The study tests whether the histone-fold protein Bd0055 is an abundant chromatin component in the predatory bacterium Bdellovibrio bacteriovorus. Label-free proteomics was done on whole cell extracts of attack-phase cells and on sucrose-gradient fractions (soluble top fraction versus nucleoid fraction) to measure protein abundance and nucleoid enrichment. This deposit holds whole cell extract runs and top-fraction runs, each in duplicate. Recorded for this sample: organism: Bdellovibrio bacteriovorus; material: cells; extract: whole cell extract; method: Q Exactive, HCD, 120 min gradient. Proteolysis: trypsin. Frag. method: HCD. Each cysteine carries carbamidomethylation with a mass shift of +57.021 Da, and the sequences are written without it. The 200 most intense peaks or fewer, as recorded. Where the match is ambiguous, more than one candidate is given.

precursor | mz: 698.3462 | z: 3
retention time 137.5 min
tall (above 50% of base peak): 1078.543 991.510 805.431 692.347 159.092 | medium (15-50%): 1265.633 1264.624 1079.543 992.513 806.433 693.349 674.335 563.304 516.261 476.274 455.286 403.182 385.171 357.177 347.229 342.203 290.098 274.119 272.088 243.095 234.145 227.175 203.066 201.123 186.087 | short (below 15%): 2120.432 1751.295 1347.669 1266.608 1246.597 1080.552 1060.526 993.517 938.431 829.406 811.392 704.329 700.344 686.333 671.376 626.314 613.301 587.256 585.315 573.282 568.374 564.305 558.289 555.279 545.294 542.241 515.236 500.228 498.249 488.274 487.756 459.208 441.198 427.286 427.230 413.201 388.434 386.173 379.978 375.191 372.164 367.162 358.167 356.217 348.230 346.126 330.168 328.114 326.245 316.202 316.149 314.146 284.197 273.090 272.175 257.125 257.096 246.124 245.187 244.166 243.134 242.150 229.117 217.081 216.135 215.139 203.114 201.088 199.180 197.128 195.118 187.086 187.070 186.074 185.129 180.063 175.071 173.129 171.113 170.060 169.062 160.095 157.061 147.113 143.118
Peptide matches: {"SDSLLGAGQWSWLESELSK": 0.99}
Modifications: none
Chemical formula: C93H141N23O32
Calculated mass: 2092.0113 Da
Intensity explained: 80%
Cleavages seen: 14 of 18
Protein's organism: Bdellovibrio bacteriovorus
Neutral mass: 2092.017 Da
Stretches of unproven order: S1-D2, G6-Q9
Ion assignments: 159.092 W immonium | 692.347 y6 | 805.431 y7 | 1078.543 y9 | 991.510 y8 | 563.304 y5 | 290.098 b3 | 272.088 b3-H2O | 1079.543 y9 M+1 | 806.433 y7 M+1 | 234.145 y2 | 203.066 b2 | 1265.633 y10 M+1 | 992.513 y8 M+1 | 693.349 y6 M+1 | 385.171 b4-H2O | 1264.624 y10 | 186.087 internal GQ | 347.229 y3 | 403.182 b4 | 227.175 internal LL | 674.335 y6-H2O | 516.261 b5 | 201.123 internal SL | 274.119 internal WS | 476.274 y4 | 564.305 y5 M+1 | 147.113 y1 | 175.071 a2 | 243.134 internal LE | 173.129 internal SL-CO | 160.095 W immonium M+1 | 314.146 internal GAGQ | 316.149 internal DSL | 273.090 b3-H2O M+1 | 459.208 internal LESE | 328.114 internal ESE-H2O | 199.180 internal LL-CO | 993.517 y8 M+2 | 330.168 internal LES | 246.124 internal WS-CO | 215.139 internal LE-CO | 555.279 b6-H2O | 829.406 b9 | 1080.552 y9 M+2 | 626.314 b7-H2O | 811.392 b9-H2O | 171.113 internal LG | 545.294 y5-H2O | 257.125 internal AGQ | 217.081 internal ES | 573.282 internal WSWL | 1060.526 y9-H2O | 488.274 a5 | 386.173 b4-H2O M+1 | 284.197 internal LLG | 348.230 y3 M+1 | 242.150 internal LGA | 346.126 internal ESE | 372.164 internal GQW | 143.118 internal LG-CO | 216.135 y2-H2O